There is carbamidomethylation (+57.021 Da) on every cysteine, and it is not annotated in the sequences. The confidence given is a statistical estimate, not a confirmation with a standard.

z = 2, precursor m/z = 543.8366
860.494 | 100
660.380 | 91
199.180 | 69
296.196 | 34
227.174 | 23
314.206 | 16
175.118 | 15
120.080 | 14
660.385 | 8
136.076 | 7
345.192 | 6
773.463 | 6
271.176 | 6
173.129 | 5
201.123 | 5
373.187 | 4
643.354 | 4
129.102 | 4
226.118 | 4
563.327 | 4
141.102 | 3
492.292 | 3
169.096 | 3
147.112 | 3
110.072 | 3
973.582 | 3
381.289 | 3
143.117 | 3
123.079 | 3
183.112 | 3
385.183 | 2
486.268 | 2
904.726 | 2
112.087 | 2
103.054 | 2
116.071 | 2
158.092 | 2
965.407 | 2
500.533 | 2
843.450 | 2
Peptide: IISLPAGFIR (confidence 99%)
Calculated mass: 1085.6597 Da; Precursor error: -1.0 ppm; Matched intensity: 71%; Cleavages seen: 7 of 9; Measured neutral mass: 1085.659 Da; Residues whose order the peaks leave open: G7-I9
Ion assignments: [(112.09, "imm. R-NH3"), (120.08, "imm. F"), (141.10, "int. PA-CO"), (158.09, "y1-NH3"), (169.10, "int. PA"), (173.13, "int. IS-CO"), (175.12, "y1"), (183.11, "int. IS-H2O"), (199.18, "a2"), (201.12, "int. IS"), (226.12, "int. PAG"), (227.17, "b2"), (271.18, "y2-NH3"), (296.20, "b3-H2O"), (314.21, "b3"), (373.19, "int. PAGF"), (486.27, "int. PAGFI"), (492.29, "y4"), (563.33, "y5"), (643.35, "y6-NH3"), (660.39, "y6"), (773.46, "y7"), (860.49, "y8"), (973.58, "y9")]

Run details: Enzyme used for proteolysis: trypsin. Acquisition instrument: Q Exactive. Fragments with a clear isotope pattern were recalculated as singly charged ions.